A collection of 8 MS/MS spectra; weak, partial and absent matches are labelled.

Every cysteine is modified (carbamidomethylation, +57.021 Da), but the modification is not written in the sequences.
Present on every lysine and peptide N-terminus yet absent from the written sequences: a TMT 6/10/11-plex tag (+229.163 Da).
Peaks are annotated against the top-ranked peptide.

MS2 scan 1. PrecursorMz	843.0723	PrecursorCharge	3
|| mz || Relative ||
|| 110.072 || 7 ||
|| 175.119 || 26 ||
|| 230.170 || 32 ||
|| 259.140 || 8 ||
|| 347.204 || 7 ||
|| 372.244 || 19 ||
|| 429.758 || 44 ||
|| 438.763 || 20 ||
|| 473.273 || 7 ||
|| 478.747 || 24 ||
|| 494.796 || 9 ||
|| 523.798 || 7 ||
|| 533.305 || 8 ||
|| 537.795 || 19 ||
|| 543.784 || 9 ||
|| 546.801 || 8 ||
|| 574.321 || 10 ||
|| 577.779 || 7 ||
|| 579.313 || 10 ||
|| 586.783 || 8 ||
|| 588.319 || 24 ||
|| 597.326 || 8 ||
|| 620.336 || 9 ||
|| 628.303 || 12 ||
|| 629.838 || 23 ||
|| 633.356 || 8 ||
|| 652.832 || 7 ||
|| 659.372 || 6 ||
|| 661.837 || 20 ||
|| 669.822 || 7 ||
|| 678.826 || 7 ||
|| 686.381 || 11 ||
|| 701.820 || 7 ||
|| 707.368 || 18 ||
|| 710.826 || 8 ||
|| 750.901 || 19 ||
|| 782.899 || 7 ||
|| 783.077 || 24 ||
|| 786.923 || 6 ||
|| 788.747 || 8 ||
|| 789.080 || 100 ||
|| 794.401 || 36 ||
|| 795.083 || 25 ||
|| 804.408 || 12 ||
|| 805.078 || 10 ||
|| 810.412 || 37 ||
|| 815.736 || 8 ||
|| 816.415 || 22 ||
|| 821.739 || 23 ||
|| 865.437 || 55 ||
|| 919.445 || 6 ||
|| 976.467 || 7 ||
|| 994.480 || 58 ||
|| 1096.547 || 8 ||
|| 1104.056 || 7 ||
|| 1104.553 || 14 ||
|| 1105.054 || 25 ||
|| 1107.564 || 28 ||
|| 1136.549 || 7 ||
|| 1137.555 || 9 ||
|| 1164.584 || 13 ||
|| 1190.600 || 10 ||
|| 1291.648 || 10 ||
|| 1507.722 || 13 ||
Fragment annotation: 994.480 y10 | 865.437 y9 | 429.758 b4-H3PO4 2+ | 810.412 parent-H3PO4 3+ | 794.401 y8 | 230.170 tag ion | 1107.564 y11 | 175.119 y1 | 478.747 b4 2+ | 588.319 b7-H3PO4 2+ | 821.739 parent-CH4SO 3+ | 661.837 b8-H3PO4 2+ | 372.244 b3-H3PO4 2+ | 537.795 b6-H3PO4 2+ | 707.368 y7 | 1507.722 y15-CH4SO | 628.303 b7-H2O 2+ | 1291.648 y13-CH4SO | 1190.600 y12-CH4SO | 620.336 y6 | 533.305 y5 | 586.783 b6 2+ | 259.140 y2-NH3 | 710.826 b8 2+ | 577.779 b6-H2O 2+ | 473.273 b5-H3PO4 2+ | 347.204 y3 | 976.467 y10-H2O | 782.899 b10-H3PO4 2+ | 701.820 b8-H2O 2+
Rank 1: S[Phospho]KSDSETM[Oxidation]IEASSSSVATR
Chance of being right: 55%
Other contenders: SKS[Phospho]DSETM[Oxidation]IEASSSSVATR - 40%
Too few site-determining ions to place the modification firmly.
Taxon: Rattus norvegicus

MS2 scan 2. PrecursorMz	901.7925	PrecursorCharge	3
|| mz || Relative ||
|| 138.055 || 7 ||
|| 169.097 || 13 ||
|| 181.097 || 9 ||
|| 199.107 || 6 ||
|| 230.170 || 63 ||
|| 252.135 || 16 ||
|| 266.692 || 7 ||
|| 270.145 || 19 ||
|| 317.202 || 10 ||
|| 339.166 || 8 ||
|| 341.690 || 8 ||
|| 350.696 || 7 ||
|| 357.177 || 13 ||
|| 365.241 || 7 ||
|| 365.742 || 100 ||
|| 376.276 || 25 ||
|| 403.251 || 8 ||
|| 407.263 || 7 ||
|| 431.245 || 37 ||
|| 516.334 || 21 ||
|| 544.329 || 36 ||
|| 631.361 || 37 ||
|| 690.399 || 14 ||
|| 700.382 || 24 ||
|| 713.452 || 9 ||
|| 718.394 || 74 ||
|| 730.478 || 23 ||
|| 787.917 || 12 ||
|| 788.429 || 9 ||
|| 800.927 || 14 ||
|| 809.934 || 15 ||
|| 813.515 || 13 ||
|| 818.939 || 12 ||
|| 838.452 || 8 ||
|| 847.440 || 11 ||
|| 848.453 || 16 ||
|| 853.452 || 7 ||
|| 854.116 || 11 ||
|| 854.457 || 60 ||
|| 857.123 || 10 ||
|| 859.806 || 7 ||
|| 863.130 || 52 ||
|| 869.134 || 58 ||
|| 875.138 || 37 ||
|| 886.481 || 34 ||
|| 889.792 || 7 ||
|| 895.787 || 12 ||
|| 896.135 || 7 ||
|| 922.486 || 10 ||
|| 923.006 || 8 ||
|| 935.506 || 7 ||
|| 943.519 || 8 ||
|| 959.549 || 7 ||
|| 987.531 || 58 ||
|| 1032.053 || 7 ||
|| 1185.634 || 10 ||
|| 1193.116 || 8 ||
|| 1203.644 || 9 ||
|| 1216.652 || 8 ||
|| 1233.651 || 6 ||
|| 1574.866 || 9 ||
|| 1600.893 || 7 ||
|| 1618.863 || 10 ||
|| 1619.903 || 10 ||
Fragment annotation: 365.742 y4 2+ | 718.394 b5 | 230.170 tag ion | 869.134 parent-H3PO4 3+ | 987.531 b8 | 431.245 b2 | 631.361 b4 | 544.329 b3 | 886.481 b7 | 376.276 y1 | 700.382 b5-H2O | 730.478 y4 | 516.334 a3 | 270.145 internal-PAT | 252.135 internal-PAT-H2O | 809.934 y14-H3PO4 2+ | 690.399 a5 | 169.097 internal-PA | 813.515 y5-H3PO4 | 357.177 internal-SPAT | 895.787 parent-H2O 3+ | 317.202 b1 | 1185.634 b10 | 1618.863 y14-H3PO4 | 713.452 y4-NH3 | 181.097 internal-TP-H2O | 403.251 a2 | 407.263 y5-H3PO4 2+ | 266.692 y2 2+ | 199.107 internal-TP
Rank 1: SNISSPATPTASSSSSTT[Phospho]PTRK
Chance of being right: 90%
Calculated monoisotopic mass: 2702.3530 Da
Precursor mass error: +1.0 ppm

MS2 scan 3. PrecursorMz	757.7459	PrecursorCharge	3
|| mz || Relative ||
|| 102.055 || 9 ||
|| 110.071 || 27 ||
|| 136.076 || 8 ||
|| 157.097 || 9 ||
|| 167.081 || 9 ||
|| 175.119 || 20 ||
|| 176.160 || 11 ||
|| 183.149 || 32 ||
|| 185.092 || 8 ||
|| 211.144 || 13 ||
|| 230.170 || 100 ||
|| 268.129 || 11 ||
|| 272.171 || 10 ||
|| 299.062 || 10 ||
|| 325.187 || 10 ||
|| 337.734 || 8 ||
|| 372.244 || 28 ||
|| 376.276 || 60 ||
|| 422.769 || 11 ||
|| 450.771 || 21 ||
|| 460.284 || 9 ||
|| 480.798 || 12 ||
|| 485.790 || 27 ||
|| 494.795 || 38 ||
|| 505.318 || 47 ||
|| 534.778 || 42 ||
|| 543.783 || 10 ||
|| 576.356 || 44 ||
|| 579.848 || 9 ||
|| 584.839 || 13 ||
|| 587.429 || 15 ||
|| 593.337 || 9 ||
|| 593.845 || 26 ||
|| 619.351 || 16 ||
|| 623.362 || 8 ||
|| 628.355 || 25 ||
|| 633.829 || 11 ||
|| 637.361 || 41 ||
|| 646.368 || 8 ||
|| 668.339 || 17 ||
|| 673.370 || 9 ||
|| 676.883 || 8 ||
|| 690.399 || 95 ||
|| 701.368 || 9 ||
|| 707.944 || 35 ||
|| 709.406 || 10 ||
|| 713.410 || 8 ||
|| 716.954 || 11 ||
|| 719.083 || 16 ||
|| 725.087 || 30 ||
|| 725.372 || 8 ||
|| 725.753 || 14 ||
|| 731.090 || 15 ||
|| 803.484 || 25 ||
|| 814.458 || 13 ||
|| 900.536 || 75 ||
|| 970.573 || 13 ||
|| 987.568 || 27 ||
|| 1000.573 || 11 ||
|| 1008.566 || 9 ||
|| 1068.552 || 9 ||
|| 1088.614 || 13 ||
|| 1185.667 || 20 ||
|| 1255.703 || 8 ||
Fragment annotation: 230.170 tag ion | 690.399 y4 | 900.536 y6 | 376.276 y1 | 505.318 y2 | 576.356 y3 | 534.778 b6-H2O 2+ | 637.361 b9-H3PO4 2+ | 494.795 b6-H3PO4 2+ | 183.149 internal-PI-CO | 725.087 parent-H3PO4 3+ | 372.244 b3-H3PO4 2+ | 987.568 y7 | 593.845 b8-H3PO4 2+ | 803.484 y5 | 450.771 y6 2+ | 1185.667 y9 | 587.429 b1 | 211.144 internal-PI | 1088.614 y8 | 422.769 b4-H3PO4 2+ | 633.829 b8-H2O 2+ | 543.783 b6 2+ | 325.187 internal-PIN | 102.055 immonium E | 167.081 internal-SP-H2O | 593.337 y9 2+ | 157.097 internal-SP-CO | 673.370 y4-NH3 | 1068.552 b6-H2O | 185.092 internal-SP | 337.734 b2 2+
Rank 1: KSS[Phospho]TGSPTSPINAEK
Chance of being right: 80%
Other contenders: KSSTGS[Phospho]PTSPINAEK - 10%
Too few site-determining ions to place the modification firmly.

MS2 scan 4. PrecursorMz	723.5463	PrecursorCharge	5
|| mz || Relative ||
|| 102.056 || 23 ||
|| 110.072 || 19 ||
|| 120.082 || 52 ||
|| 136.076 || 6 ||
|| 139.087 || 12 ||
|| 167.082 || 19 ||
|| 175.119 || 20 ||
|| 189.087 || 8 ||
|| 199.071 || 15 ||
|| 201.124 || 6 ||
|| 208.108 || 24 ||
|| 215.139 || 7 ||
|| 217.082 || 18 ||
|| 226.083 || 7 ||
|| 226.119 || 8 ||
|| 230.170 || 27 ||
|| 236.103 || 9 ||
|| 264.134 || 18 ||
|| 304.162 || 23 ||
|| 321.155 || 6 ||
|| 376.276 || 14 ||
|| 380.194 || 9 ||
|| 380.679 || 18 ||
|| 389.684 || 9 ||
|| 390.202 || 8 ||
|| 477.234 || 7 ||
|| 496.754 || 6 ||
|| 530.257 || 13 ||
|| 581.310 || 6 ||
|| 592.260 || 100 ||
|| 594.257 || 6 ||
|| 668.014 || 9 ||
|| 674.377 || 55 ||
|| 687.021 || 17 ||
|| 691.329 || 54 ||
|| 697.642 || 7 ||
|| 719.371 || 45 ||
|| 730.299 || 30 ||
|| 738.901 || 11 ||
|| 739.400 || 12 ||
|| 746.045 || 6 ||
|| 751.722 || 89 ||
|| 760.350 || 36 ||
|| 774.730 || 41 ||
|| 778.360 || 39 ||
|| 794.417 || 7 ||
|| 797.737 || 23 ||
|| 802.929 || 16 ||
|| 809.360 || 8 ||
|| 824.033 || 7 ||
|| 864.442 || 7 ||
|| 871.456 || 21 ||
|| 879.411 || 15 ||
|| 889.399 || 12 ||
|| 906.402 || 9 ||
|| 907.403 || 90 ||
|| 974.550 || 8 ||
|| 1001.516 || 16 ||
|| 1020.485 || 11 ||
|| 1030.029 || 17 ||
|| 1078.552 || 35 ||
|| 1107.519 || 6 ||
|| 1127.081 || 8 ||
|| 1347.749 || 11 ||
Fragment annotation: 592.260 b3 | 907.403 b6 | 751.722 y17 3+ | 674.377 y9 2+ | 691.329 b4 | 719.371 y16 3+ | 778.360 b5 | 760.350 b5-H2O | 1078.552 y16 2+ | 230.170 tag ion | 102.056 immonium E | 304.162 y2 | 871.456 y12 2+ | 175.119 y1 | 110.072 immonium H | 217.082 internal-SE | 687.021 y15 3+ | 1030.029 y15 2+ | 1001.516 y14 2+ | 802.929 y11 2+ | 879.411 a6 | 199.071 internal-SE-H2O | 530.257 y4 | 739.400 y10 2+ M+1 | 889.399 b6-H2O | 738.901 y10 2+ | 1347.749 y9 | 1020.485 b7 | 668.014 y14 3+ | 189.087 internal-SE-CO | 390.202 b1 | 974.550 y6 | 1127.081 y17 2+ | 477.234 b2 | 794.417 y11-NH3 2+ | 136.076 immonium Y | 201.124 internal-LS | 1107.519 b8 | 581.310 y12 3+
Rank 1: CSDVSELSSS[Phospho]PPGPYHQEPYISKPEER
Chance of being right: 75%
Other contenders: CSDVSELSS[Phospho]SPPGPYHQEPYISKPEER - 20%
Too few site-determining ions to place the modification firmly.
Taxon: Rattus norvegicus

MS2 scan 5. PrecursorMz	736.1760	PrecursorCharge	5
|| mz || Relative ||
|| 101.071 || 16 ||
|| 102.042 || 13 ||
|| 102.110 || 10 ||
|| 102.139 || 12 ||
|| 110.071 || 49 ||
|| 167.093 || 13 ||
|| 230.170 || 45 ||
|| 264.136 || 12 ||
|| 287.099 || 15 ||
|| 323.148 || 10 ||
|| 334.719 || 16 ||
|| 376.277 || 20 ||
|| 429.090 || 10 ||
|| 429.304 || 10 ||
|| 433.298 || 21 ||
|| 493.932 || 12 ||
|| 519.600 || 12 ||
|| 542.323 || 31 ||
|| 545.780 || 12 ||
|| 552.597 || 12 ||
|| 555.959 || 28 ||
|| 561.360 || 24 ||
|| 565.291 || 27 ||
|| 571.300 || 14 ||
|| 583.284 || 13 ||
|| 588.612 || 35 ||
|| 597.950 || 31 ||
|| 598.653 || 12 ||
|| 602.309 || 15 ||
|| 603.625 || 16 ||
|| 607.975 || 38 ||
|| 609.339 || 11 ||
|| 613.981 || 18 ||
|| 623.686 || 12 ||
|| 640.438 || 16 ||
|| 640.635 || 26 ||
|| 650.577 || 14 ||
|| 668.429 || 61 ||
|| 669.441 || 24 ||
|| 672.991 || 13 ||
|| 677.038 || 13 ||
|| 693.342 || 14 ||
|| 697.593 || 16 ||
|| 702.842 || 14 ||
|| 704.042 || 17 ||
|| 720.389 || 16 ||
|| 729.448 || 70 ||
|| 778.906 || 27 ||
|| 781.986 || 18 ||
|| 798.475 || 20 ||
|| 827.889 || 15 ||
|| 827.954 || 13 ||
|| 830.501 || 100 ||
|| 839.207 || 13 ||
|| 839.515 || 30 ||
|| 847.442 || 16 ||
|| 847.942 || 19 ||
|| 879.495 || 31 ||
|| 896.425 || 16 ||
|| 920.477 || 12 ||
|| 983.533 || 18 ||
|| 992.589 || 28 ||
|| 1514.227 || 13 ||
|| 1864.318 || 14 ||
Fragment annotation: 830.501 y13-H3PO4 2+ | 729.448 y5 | 668.429 internal-PAAAK | 110.071 immonium H | 230.170 tag ion | 597.950 b14 3+ | 542.323 b3-H3PO4 | 879.495 y13 2+ | 992.589 y8-H3PO4 | 778.906 b13-H3PO4 2+ | 640.635 b15 3+ | 561.360 y3 | 433.298 y2 | 376.277 y1 | 798.475 y6-H3PO4 | 847.942 b14-H3PO4 2+ M+1 | 781.986 y12-H3PO4 2+ | 847.442 b14-H3PO4 2+ | 896.425 b14 2+ | 101.071 immonium Q | 827.889 b13 2+ | 693.342 b10-H2O 2+ | 1514.227 b24-H2O 2+ | 672.991 b16 3+ | 545.780 y8 2+ | 323.148 internal-GHQ | 429.304 internal-AK
Rank 1: RSS[Phospho]PSNRPPDGHGHQPAAAKPPS[Phospho]PAQGK
Chance of being right: 65%
Other contenders: RS[Phospho]SPSNRPPDGHGHQPAAAKPPS[Phospho]PAQGK - 15%; RSSPS[Phospho]NRPPDGHGHQPAAAKPPS[Phospho]PAQGK - 10%
Too few site-determining ions to place the modification firmly.
Taxon: Rattus norvegicus

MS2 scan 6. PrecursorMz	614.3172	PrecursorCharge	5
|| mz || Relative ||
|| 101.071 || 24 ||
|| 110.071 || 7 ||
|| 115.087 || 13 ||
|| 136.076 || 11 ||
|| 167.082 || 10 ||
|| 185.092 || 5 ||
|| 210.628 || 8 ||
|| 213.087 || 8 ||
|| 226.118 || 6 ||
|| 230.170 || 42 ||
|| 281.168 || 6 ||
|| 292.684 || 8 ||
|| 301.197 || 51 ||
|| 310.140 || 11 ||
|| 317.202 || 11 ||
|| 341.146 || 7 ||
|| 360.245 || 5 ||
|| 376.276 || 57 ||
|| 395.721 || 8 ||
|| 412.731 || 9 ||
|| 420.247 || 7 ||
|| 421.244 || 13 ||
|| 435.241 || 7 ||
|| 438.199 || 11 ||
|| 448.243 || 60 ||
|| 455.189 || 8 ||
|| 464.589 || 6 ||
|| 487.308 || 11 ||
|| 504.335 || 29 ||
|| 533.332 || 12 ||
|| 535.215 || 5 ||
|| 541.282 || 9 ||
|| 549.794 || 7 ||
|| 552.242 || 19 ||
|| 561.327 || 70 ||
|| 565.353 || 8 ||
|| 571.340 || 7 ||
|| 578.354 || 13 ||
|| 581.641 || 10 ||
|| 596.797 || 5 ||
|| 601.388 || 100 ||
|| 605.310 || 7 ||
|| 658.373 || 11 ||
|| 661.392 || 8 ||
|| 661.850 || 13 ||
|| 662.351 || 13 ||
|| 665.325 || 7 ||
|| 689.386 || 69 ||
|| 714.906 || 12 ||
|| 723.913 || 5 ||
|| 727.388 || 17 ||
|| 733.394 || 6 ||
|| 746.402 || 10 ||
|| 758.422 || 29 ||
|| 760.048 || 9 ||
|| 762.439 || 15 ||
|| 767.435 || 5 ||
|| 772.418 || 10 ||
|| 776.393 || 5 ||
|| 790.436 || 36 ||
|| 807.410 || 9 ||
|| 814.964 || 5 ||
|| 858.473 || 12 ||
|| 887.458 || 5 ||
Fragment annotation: 601.388 y3 | 561.327 b3 | 689.386 b4 | 448.243 b2 | 376.276 y1 | 301.197 y3 2+ | 230.170 tag ion | 790.436 b5 | 504.335 y2 | 758.422 y10-H3PO4 2+ | 101.071 immonium Q | 552.242 internal-PPDQN | 762.439 a5 | 714.906 y9-H3PO4 2+ | 533.332 a3 | 858.473 y5 | 317.202 b1 | 310.140 internal-PPD | 487.308 y2-NH3 | 438.199 internal-PPDQ | 772.418 b5-H2O | 807.410 y10 2+ | 760.048 y16 3+ | 292.684 y3-NH3 2+ | 213.087 internal-PD | 455.189 internal-PDQN | 661.392 a4 | 665.325 internal-PPDQNL | 341.146 internal-PDQ | 420.247 a2 | 226.118 internal-PQ | 185.092 internal-PD-CO | 814.964 y11-H3PO4 2+
Rank 1: SMLQTPPDQNLSGSKS[Phospho]PCPQK
Chance of being right: 75%
Other contenders: SMLQTPPDQNLSGS[Phospho]KSPCPQK - 15%; SMLQTPPDQNLS[Phospho]GSKSPCPQK - 5%
Too few site-determining ions to place the modification firmly.
Taxon: Rattus norvegicus

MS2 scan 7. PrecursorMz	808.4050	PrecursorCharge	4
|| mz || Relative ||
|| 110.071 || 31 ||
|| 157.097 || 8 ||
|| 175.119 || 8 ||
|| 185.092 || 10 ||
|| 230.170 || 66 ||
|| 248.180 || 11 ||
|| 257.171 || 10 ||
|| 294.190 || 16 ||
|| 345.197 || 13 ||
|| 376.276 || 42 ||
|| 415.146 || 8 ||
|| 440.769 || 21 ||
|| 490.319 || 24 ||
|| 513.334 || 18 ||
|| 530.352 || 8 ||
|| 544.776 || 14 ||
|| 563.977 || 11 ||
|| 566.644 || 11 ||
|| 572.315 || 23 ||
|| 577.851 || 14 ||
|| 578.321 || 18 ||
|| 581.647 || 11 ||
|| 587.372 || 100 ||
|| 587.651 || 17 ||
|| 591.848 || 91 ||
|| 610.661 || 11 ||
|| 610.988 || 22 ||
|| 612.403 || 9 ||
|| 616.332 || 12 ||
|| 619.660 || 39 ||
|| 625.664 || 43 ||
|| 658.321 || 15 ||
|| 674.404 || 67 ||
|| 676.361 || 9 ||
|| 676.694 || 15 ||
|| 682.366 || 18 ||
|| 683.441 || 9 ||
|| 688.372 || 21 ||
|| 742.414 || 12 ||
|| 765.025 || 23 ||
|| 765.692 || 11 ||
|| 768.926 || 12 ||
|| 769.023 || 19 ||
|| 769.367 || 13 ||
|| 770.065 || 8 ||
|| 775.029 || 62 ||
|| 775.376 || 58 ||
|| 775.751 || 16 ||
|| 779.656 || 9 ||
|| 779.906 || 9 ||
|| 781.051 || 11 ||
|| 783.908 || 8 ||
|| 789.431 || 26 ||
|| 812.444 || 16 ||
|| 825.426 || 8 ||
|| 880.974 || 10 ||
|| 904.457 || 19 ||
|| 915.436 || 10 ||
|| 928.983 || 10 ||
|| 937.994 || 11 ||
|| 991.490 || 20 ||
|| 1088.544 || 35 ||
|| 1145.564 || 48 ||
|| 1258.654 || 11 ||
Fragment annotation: 587.372 y3 | 591.848 b6 2+ | 674.404 y4 | 230.170 tag ion | 1145.564 y9 | 376.276 y1 | 1088.544 y8 | 110.071 immonium H | 789.431 y5 | 490.319 y2 | 688.372 b4 | 991.490 y7 | 904.457 y6 | 812.444 b11-H3PO4 2+ | 294.190 y3 2+ | 658.321 b13 3+ | 544.776 y8 2+ | 345.197 b1 | 768.926 b10-H3PO4 2+ | 937.994 b13-H3PO4 2+ | 1258.654 y10 | 185.092 internal-PS | 880.974 b12-H3PO4 2+ | 157.097 internal-PS-CO | 825.426 b5 | 415.146 internal-PSDD | 783.908 parent-H3PO4 4+
Rank 1: DLTEHKPS[Phospho]TSSHNLGPSDDSPNK
Chance of being right: 40%
Other contenders: DLTEHKPSTS[Phospho]SHNLGPSDDSPNK - 35%; DLTEHKPST[Phospho]SSHNLGPSDDSPNK - 15%; DLTEHKPSTSS[Phospho]HNLGPSDDSPNK - 5%
Too few site-determining ions to place the modification firmly.
Taxon: Rattus norvegicus

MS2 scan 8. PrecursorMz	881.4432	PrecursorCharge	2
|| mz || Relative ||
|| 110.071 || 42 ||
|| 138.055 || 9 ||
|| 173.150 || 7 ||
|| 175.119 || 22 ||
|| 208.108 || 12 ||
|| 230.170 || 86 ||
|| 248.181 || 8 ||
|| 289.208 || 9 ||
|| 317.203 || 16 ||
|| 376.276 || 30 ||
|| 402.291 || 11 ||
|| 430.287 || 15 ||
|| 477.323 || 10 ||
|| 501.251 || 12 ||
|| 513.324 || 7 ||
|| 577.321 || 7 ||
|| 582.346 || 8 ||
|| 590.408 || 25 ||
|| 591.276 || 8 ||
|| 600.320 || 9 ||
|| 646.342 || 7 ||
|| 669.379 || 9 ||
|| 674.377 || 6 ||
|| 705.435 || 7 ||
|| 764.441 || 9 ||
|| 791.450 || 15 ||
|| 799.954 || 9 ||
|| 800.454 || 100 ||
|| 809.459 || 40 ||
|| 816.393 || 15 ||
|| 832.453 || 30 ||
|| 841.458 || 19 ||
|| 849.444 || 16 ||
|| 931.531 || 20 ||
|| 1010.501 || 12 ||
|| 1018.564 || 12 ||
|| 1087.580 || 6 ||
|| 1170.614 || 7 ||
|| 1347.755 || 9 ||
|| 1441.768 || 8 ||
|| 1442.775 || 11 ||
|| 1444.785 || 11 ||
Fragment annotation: 230.170 tag ion | 832.453 parent-H3PO4 2+ | 376.276 y1 | 590.408 y3 | 931.531 y6 | 317.203 b1 | 849.444 parent-CH4SO 2+ | 430.287 b2 | 1018.564 y7 | 402.291 a2 | 477.323 y2 | 289.208 a1 | 577.321 b3 | 705.435 y4 | 646.342 b4-H3PO4 | 513.324 b3-CH4SO | 1087.580 y8-H3PO4
Rank 1: SLM[Oxidation]S[Phospho]SPEDLTK
Chance of being right: 90%
Other contenders: SLM[Oxidation]SS[Phospho]PEDLTK - 10%
Too few site-determining ions to place the modification firmly.
Calculated monoisotopic mass: 1760.8673 Da
Precursor mass error: +2.6 ppm
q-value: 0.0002
Taxon: Rattus norvegicus

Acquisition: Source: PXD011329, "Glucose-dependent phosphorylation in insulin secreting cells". The origin of the sample is Rattus norvegicus. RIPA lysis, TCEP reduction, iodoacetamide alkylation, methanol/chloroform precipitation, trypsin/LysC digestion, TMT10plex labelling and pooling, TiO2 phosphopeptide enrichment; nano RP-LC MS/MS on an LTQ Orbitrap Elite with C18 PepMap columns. The digestion used trypsin. The instrument used was LTQ Orbitrap Elite.